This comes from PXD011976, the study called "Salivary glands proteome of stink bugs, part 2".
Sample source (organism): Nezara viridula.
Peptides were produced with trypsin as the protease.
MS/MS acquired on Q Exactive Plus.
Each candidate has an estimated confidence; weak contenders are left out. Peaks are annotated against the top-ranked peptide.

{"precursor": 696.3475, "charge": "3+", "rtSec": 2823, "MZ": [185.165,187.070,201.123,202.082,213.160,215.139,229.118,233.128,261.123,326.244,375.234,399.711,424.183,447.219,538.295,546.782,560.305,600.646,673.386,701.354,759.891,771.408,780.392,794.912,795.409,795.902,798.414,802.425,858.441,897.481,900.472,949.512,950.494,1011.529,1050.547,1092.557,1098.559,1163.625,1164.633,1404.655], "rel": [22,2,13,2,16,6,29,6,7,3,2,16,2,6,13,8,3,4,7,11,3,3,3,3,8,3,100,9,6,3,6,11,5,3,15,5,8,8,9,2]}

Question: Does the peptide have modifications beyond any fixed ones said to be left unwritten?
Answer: No, nothing to report.

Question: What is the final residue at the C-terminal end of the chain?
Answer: Arginine, symbol R.

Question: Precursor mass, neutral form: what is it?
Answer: 2086.021 Da, obtained as 3 × (m/z − 1.00728).

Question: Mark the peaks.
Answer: {"a2": 185.165, "int. LS": 201.123, "int. SN": 202.082, "b2": 213.160, "int. PY-CO": 233.128, "int. PY": 261.123, "b3": 326.244, "y3": 375.234, "y6²⁺": 399.711, "int. PYY": 424.183, "y4": 538.295, "y5": 701.354, "b8": 771.408, "y6": 798.414, "b9": 858.441, "y7": 897.481, "y8": 1011.529, "y9": 1098.559}

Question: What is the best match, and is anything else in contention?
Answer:
1) VIIAGGMESMSNVPYYLSR | confident

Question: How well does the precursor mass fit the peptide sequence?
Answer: The calculated m/z equals 696.3482; accordingly, the error equals -1.0 ppm.

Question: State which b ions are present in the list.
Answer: b2, b3, b8 and b9.

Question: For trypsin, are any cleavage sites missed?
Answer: Zero missed sites.

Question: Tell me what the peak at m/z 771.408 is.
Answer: What appears at m/z 771.408 is b8, namely the first 8 residues (VIIAGGME), charge 1+.